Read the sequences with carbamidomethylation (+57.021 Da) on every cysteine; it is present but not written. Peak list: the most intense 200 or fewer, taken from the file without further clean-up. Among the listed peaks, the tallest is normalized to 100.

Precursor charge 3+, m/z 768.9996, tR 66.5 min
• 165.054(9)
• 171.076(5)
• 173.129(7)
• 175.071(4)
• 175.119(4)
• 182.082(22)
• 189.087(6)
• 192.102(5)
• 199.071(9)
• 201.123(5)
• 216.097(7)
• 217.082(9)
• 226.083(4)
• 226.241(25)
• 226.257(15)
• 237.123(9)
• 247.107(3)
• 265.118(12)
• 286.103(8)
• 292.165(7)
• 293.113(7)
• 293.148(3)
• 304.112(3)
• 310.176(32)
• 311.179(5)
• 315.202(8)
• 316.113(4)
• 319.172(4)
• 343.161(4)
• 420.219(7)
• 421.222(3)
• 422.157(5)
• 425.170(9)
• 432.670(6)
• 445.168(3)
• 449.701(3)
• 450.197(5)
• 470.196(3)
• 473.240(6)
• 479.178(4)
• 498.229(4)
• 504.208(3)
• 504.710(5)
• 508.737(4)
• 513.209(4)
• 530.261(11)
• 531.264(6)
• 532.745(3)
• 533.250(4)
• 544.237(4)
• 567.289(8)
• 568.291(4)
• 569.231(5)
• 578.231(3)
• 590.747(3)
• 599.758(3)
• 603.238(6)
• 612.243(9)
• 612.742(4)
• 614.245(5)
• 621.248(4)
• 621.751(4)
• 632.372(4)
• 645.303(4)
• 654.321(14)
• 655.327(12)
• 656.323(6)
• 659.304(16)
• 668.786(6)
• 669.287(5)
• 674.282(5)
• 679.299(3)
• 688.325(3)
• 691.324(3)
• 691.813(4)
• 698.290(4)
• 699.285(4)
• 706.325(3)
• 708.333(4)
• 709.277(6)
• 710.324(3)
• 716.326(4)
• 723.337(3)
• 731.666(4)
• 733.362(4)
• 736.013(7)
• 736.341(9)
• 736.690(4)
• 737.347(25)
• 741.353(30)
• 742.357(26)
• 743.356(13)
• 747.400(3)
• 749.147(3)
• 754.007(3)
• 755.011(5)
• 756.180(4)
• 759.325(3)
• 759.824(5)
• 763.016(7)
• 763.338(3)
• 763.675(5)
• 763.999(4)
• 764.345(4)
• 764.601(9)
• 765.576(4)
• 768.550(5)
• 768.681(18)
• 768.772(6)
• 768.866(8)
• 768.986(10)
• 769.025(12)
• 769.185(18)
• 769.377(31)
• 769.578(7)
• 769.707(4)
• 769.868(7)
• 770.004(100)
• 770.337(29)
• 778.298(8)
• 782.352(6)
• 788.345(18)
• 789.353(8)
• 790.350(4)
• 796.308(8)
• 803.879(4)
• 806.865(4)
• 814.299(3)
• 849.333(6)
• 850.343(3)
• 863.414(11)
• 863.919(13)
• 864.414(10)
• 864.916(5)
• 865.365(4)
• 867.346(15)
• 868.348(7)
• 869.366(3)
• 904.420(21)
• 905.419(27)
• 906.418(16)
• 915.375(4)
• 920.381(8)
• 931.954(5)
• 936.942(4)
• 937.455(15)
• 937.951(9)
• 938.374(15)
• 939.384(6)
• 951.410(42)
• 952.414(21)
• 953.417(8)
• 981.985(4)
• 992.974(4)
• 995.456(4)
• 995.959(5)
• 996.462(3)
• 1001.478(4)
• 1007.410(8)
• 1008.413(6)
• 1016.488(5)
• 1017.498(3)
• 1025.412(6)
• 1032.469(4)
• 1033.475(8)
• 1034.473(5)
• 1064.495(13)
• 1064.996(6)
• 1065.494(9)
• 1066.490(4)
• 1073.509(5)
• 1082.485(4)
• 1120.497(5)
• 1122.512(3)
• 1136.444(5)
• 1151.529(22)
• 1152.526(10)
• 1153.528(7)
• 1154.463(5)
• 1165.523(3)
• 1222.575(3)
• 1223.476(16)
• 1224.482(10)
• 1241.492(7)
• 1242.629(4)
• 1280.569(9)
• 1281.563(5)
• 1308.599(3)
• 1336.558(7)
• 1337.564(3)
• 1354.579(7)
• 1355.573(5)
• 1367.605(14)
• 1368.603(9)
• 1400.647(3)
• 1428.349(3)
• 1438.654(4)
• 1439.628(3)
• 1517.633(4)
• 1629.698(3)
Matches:
1. YTGGASGDSAASESLYEEGYKY - very strong
Mods: none | Elemental formula: C100H141N23O40 | Explained intensity: 37% | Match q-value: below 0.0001 | From protein: Fructose-bisphosphate aldolase 5, cytosolic (FBA5, O65581) | Protein positions: 337-358 | Taxon: Arabidopsis thaliana | Order taken from the database: Y1-T2, G3-A5, S6-D8
Ion assignments:
  951.41 y7+
  310.18 y2+
  182.08 y1+
  1151.53 y9+
  952.41 y7+ isotope
  788.35 y6+
  1223.48 b14-H2O+
  659.30 y5+
  938.37 b11+
  867.35 b10+
  1367.61 y11+
  1064.50 y8+
  265.12 b2+
  530.26 y4+
  1152.53 y9+ isotope
  1224.48 b14-H2O+ isotope
  1368.60 y11+ isotope
  237.12 y3++
  217.08 internal-SE
  1280.57 y10+
  1065.49 y8+ isotope
  199.07 internal-SE-H2O
  286.10 internal-SES-H2O
  796.31 b9+
  778.30 b9-H2O+
  953.42 y7+ 2nd isotope
  1007.41 b12-H2O+
  920.38 b11-H2O+
  789.35 y6+ isotope
  868.35 b10+ isotope
  293.11 internal-YE
  216.10 internal-TGG
  1354.58 b15+
  1241.49 b14+
  292.17 y2-H2O+
  1336.56 b15-H2O+
  173.13 internal-SL-CO
  1153.53 y9+ 2nd isotope
  531.26 y4+ isotope
  849.33 b10-H2O+
  1008.41 b12-H2O+ isotope
  709.28 b8+
  1025.41 b12+
  189.09 internal-SE-CO
  939.38 b11+ isotope
  473.24 y3+
  311.18 y2+ isotope
  1355.57 b15+ isotope
  201.12 internal-SL
  1136.44 b13-H2O+
  422.16 internal-YEE
  450.20 b5+
  1154.46 b13+
  1281.56 y10+ isotope
  790.35 y6+ 2nd isotope
  1517.63 b16+
  316.11 internal-EEG
  479.18 internal-YEEG
  1066.49 y8+ 2nd isotope
  1438.65 y12+
  293.15 y2-NH3+
  1337.56 b15-H2O+ isotope
  247.11 b2-H2O+
  532.75 y8++
  850.34 b10-H2O+ isotope
  304.11 internal-SES

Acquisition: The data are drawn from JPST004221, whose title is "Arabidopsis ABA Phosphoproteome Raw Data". This sample is of Arabidopsis thaliana origin. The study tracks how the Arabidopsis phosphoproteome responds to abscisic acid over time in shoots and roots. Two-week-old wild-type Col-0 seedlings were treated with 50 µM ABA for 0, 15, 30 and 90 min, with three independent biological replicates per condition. Experimental condition: strain: Col-0; genotype: wild type; material: shoot; treatment: abscisic acid (ABA); dose: 50 µM; time: 90 min; extract: phosphopeptide enrichment (HAMMOC). Proteins were subjected to digestion with trypsin. Instrument: Q Exactive, HCD.